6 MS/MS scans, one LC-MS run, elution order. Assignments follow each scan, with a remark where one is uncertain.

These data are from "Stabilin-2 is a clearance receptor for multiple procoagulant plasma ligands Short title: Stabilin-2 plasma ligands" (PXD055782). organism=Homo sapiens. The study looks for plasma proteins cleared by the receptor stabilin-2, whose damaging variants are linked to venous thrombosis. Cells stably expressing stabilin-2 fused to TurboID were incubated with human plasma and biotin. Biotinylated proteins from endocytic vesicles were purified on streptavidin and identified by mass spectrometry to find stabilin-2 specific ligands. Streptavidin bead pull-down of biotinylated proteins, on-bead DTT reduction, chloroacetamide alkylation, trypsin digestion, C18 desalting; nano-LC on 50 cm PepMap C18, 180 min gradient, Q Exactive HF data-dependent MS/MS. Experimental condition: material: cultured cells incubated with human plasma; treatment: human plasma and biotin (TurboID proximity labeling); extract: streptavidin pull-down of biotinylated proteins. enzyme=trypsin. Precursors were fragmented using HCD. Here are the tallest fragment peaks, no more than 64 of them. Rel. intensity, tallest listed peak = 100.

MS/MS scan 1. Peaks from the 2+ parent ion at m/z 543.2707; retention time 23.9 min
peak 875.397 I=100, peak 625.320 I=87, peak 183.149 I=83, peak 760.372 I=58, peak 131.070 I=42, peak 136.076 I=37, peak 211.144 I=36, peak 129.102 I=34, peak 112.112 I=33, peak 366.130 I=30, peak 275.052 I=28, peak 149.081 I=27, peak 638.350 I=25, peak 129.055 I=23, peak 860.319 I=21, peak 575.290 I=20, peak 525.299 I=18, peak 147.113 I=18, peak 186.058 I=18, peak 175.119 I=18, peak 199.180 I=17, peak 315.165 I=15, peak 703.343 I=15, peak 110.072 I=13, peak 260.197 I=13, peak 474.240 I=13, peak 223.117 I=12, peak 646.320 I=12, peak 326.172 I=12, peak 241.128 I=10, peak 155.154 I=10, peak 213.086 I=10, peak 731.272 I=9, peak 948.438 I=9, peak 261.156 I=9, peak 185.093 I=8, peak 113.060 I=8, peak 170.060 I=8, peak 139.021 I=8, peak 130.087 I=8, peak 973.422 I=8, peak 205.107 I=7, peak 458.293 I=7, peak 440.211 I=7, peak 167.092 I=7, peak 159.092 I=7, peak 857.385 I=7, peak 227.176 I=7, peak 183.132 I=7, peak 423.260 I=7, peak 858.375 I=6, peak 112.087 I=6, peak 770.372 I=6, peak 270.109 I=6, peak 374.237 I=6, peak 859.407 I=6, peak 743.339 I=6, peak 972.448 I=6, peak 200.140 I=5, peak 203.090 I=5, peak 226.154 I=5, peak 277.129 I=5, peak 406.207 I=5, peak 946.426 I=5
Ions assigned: y(1) (175.119); y(4) (474.240); y(5) (575.290); y(6) (646.320); y(7) (703.343); y(8) (760.372); y(9) (875.397); y(10) (946.426); b(2) (211.144); b(3) (326.172); b(5) (440.211); y(8)-NH3 (743.339); y(9)-H2O (857.385); y(9)-NH3 (858.375); a(1) (112.112); a(2) (183.149); imm(R-NH3) (112.087)
Top candidate: (+26)-LADGGATNQGR
Estimated probability: 0.60

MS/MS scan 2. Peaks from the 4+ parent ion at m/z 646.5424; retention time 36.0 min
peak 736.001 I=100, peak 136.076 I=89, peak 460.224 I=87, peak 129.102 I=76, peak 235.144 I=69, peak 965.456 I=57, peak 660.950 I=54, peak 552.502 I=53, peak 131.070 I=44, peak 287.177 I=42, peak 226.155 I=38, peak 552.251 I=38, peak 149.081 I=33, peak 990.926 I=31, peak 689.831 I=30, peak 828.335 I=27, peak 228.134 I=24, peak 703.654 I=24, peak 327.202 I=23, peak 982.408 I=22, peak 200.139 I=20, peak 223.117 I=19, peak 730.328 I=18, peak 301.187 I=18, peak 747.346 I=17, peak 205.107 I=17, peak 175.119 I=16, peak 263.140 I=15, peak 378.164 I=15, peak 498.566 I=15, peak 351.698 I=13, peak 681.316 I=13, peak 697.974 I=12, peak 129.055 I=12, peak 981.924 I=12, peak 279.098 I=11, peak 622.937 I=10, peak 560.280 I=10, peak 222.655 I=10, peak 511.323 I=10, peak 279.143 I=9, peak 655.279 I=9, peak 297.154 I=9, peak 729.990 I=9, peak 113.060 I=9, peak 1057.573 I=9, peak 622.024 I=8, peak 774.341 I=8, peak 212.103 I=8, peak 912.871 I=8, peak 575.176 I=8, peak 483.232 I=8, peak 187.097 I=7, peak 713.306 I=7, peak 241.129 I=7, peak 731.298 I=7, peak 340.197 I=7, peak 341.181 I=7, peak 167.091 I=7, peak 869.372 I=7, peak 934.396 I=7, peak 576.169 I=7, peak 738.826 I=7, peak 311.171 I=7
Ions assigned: y(1) (175.119); y(3)^2 (222.655); y(4)^2 (287.177); y(5)^2 (351.698); y(10)^2 (689.831); y(10)^3 (460.224); y(11)^2 (747.346); y(11)^3 (498.566); y(13)^2 (869.372); y(14)^3 (622.937); y(15)^2 (990.926); y(15)^3 (660.950); y(16)^3 (703.654); y(17)^3 (736.001); y(17)^4 (552.251); y(18)^3 (774.341); b(2) (263.140); b(3) (378.164); y(10)-NH3^2 (681.316); y(11)-NH3^2 (738.826); y(15)-H2O^2 (981.924); y(15)-NH3^2 (982.408); a(2) (235.144); int. PK (226.155); int. YD (279.098); int. PKN (340.197); int. DPK (341.181); imm(Y) (136.076); y(17)^4 M+1 (552.502)
Top candidate: VYDPKNEEDDM(cam)VEMEEERLR
Estimated probability: 0.25
Also possible: VYDPKNEEDDMVEM(cam)EEERLR, probability 0.20; VYDPKNEEDDMVE(cam)MEEERLR, probability 0.10; VYDPKNEEDDMVEME(cam)EERLR, probability 0.10
Localization is not certain.

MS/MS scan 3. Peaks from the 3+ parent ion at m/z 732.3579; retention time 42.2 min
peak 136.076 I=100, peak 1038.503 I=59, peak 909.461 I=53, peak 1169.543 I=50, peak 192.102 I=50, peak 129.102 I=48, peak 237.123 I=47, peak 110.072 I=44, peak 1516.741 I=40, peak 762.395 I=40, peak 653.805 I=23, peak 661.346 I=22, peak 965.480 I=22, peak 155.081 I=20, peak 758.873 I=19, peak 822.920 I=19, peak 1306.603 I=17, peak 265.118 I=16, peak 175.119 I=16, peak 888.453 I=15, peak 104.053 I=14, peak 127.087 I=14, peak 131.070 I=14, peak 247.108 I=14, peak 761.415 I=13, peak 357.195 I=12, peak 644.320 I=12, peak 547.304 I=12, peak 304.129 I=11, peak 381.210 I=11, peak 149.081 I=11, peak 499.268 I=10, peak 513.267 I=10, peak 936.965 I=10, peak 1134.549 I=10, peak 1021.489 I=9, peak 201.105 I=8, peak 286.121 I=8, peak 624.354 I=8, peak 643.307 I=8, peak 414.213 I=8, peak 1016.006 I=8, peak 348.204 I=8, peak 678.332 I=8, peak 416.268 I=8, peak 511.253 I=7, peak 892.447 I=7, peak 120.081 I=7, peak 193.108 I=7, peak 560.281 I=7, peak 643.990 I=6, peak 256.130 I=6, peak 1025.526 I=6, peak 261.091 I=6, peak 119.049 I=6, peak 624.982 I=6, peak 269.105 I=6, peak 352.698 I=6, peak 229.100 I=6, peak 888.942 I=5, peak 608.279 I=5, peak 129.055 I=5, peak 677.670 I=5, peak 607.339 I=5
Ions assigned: y(1) (175.119); y(4) (547.304); y(5) (661.346); y(6) (762.395); y(7) (909.461); y(8) (1038.503); y(9) (1169.543); y(10) (1306.603); y(10)^2 (653.805); y(12) (1516.741); y(12)^2 (758.873); y(13)^2 (822.920); y(15)^2 (936.965); y(15)^3 (624.982); y(16)^2 (965.480); y(16)^3 (643.990); y(17)^2 (1016.006); y(17)^3 (677.670); b(2) (265.118); b(6) (678.332); b(9) (1025.526); b(9)^2 (513.267); b(11)^2 (643.307); y(5)-NH3 (644.320); b(2)-H2O (247.108); b(3)-H2O (304.129); a(2) (237.123); int. GP-CO (127.087); int. GP (155.081); int. PM-CO (201.105); int. PM (229.100); int. TGP (256.130); int. ME (261.091); int. HM (269.105); int. GPM (286.121); int. PIH (348.204); int. PMK (357.195); imm(M) (104.053); imm(H) (110.072); imm(F) (120.081); imm(Y) (136.076)
Top candidate: YTGPMKPIHMEFTNMLQR as its M+1 isotope
Estimated probability: 0.99
Modifications: none | From protein: Extracellular sulfatase Sulf-2 (SULF2, Q8IWU5) | Protein positions: 264-281 | Order taken from the database: P4-M5, P7-I8, M15-Q17

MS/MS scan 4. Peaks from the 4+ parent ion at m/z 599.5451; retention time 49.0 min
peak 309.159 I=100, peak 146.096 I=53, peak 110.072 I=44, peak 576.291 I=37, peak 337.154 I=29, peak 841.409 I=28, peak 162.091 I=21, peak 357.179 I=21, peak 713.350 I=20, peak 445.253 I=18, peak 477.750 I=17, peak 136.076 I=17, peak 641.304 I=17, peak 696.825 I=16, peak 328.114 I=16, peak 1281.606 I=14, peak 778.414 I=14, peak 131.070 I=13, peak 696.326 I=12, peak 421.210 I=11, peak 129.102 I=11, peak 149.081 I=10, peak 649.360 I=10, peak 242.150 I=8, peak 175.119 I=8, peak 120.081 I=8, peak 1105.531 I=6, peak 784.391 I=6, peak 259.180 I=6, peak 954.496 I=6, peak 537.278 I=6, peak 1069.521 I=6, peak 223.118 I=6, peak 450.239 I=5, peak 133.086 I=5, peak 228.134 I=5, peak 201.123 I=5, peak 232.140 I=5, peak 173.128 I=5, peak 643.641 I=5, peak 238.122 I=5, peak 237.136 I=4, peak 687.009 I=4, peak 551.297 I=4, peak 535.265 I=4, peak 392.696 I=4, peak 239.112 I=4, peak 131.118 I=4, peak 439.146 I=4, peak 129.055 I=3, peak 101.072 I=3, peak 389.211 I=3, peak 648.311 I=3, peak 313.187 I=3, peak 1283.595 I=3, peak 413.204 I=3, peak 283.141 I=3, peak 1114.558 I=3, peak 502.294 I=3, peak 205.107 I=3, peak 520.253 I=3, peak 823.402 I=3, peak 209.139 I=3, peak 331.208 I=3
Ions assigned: y(1) (175.119); y(2) (232.140); y(3) (331.208); y(4) (445.253); y(5) (576.291); y(6) (713.350); y(6)^2 (357.179); y(7) (784.391); y(7)^2 (392.696); y(8) (841.409); y(8)^2 (421.210); y(9) (954.496); y(9)^2 (477.750); y(10) (1069.521); y(10)^2 (535.265); y(12) (1281.606); y(12)^2 (641.304); y(15)^2 (823.402); y(19)^3 (687.009); b(2) (337.154); b(3) (450.239); b(9) (1114.558); y(6)-NH3 (696.326); y(13)-NH3^2 (696.825); a(1) (162.091); a(2) (309.159); int. HV-CO (209.139); int. VQ (228.134); int. HV (237.136); int. TH (239.112); int. LQ (242.150); int. LQA (313.187); int. PDD (328.114); imm(Q) (101.072); imm(H) (110.072); imm(F) (120.081); imm(Y) (136.076)
Top candidate: (+26)-YFLQATHVQPDDIGAHMNVGR
Estimated probability: 0.85
Modifications: an acetaldehyde adduct on the N-terminus | From protein: Protein O-mannosyl-transferase TMTC3 (TMTC3, Q6ZXV5) | Protein positions: 468-488 | Order taken from the database: Y1-F2, Q4-T6, H7-Q9, P10-D11

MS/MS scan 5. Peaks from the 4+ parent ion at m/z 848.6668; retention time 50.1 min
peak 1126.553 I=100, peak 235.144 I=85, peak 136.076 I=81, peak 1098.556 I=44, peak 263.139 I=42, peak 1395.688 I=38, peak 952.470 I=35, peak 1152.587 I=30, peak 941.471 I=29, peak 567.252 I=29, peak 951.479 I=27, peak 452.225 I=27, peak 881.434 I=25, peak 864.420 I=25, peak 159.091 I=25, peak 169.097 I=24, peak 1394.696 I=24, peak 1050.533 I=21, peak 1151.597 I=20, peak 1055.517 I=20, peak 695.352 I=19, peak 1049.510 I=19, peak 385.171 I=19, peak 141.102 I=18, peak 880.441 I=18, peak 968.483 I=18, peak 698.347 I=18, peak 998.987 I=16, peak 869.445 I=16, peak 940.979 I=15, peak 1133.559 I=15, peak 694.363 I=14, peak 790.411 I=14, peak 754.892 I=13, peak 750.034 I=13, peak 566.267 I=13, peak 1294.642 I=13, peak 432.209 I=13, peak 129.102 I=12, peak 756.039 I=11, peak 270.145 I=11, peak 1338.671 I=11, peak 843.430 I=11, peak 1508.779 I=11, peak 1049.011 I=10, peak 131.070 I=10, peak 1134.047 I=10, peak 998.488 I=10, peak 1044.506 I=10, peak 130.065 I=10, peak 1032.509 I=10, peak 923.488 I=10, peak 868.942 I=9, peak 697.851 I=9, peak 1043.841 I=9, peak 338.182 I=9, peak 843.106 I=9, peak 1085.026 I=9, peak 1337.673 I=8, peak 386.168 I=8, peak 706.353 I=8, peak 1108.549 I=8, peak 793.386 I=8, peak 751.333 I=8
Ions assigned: y(2) (338.182); y(3) (452.225); y(4) (567.252); y(5) (695.352); y(6) (881.434); y(7) (952.470); y(9) (1152.587); y(10) (1338.671); y(12) (1508.779); y(12)^2 (754.892); y(13)^2 (790.411); y(15)^2 (869.445); y(17)^2 (941.471); y(19)^2 (1049.510); y(20)^2 (1085.026); y(21)^2 (1133.559); y(21)^3 (756.039); y(29)^3 (1043.841); b(2) (263.139); b(8) (968.483); b(9) (1055.517); b(10) (1126.553); b(12) (1294.642); b(13) (1395.688); b(13)^2 (698.347); b(20)^2 (998.987); b(10)-H2O (1108.549); a(2) (235.144); a(10) (1098.556); int. AP-CO (141.102); int. AP (169.097); int. PAT (270.145); int. PATD (385.171); imm(Y) (136.076); imm(W) (159.091)
Top candidate: YVLTGRYDSAPATDGSGTALGWTVAWKN(deam)NYR
Estimated probability: 0.85
Also possible: YVLTGRYDSAPATDGSGTALGWTVAWKNN(deam)YR, probability 0.10
Localization is not certain.
Modifications: deamidation on N28 | From protein: Streptavidin (P22629) | Protein positions: 78-108 | Order taken from the database: Y1-V2, L3-D8, G15-S16, G17-T18, T23-V24, Y30-R31

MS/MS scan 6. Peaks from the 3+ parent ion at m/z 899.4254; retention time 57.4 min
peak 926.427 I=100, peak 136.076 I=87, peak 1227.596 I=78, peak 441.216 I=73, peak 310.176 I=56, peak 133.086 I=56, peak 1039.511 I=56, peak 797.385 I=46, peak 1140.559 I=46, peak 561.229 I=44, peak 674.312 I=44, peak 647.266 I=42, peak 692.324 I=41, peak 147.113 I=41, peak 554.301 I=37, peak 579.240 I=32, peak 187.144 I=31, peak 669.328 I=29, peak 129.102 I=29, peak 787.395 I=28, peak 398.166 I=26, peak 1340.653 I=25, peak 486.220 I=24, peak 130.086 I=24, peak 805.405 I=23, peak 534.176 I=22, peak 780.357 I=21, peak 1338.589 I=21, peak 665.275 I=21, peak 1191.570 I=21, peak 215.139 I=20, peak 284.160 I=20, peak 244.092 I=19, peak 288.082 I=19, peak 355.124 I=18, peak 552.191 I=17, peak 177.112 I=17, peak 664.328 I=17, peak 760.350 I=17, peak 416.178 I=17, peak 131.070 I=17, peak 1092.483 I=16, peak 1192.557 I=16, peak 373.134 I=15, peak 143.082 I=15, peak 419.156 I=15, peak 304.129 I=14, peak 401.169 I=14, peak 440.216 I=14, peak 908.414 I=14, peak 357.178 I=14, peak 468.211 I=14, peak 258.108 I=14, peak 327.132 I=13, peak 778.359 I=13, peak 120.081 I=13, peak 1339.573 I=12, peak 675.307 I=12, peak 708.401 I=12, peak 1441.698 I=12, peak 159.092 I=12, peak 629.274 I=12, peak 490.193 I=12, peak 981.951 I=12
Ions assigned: y(1) (147.113); y(2) (310.176); y(3) (441.216); y(4) (554.301); y(5) (669.328); y(6) (797.385); y(7) (926.427); y(8) (1039.511); y(9) (1140.559); y(10) (1227.596); y(20)^2 (1191.570); b(2) (143.082); b(3) (258.108); b(5) (416.178); b(6) (579.240); b(7) (692.324); b(8) (805.405); b(11) (1092.483); y(1)-H2O (129.102); y(1)-NH3 (130.086); y(6)-NH3 (780.357); y(7)-H2O (908.414); b(5)-H2O (398.166); b(6)-H2O (561.229); b(7)-H2O (674.312); b(8)-H2O (787.395); b(13)-H2O (1338.589); b(13)-NH3 (1339.573); a(7) (664.328); int. TL-CO (187.144); int. TL (215.139); int. QD (244.092); int. N(deam)GD (288.082); int. EQD-H2O (355.124); int. QDI (357.178); int. EQD (373.134); int. LN(deam)GD (401.169); int. LEQD (486.220); imm(Y) (136.076)
Top candidate: AADGTYILN(deam)GDYTLSTLEQDIMYK
Estimated probability: 0.90
Modifications: deamidation on N9 | From protein: A disintegrin and metalloproteinase with thrombospondin motifs 1 (ADAMTS1, Q9UHI8) | Protein positions: 772-795 | Order taken from the database: N9-D11, Y12-L14